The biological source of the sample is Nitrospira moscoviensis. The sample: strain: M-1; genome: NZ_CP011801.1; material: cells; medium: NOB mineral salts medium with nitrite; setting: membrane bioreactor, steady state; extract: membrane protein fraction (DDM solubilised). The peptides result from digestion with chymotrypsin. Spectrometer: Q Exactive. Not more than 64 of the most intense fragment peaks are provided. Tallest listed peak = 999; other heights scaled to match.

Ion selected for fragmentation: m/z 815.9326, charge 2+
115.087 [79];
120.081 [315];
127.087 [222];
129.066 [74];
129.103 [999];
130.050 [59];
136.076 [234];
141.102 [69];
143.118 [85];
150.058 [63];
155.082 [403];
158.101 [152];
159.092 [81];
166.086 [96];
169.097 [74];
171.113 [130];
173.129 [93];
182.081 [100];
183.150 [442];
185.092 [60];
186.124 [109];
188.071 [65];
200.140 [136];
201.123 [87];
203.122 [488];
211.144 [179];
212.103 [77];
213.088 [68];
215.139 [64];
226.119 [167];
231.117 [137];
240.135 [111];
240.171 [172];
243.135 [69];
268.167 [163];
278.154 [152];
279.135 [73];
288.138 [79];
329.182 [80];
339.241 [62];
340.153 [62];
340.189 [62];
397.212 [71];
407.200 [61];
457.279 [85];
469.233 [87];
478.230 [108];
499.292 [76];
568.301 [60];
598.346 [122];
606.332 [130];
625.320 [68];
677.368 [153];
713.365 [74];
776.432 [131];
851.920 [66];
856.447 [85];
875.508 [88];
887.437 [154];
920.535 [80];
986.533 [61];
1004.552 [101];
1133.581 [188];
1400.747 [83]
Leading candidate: MVGPIEEVVAKAEKM
Confidence: 99%
Error: +2.2 ppm
Matched intensity: 31%
Source protein: ATP synthase subunit beta (atpD, A0A0K2G7Z8)
Location: 462-476
Measured neutral mass: 1629.851 Da
Peptide ends: one end was not made by the enzyme
Peak identities:
y1: 150.058
a2: 203.122
b2: 231.117
internal GPI: 268.167
y2: 278.154
b3: 288.138
internal KAE: 329.182
internal PIE: 340.189
internal GPIE: 397.212
y3: 407.200
internal KAEK: 457.279
internal PIEE: 469.233
y4: 478.230
b11-H2O++: 568.301
y5: 606.332
y6: 677.368
y7: 776.432
y8: 875.508
y9-H2O: 986.533
y9: 1004.552
y10: 1133.581
y13: 1400.747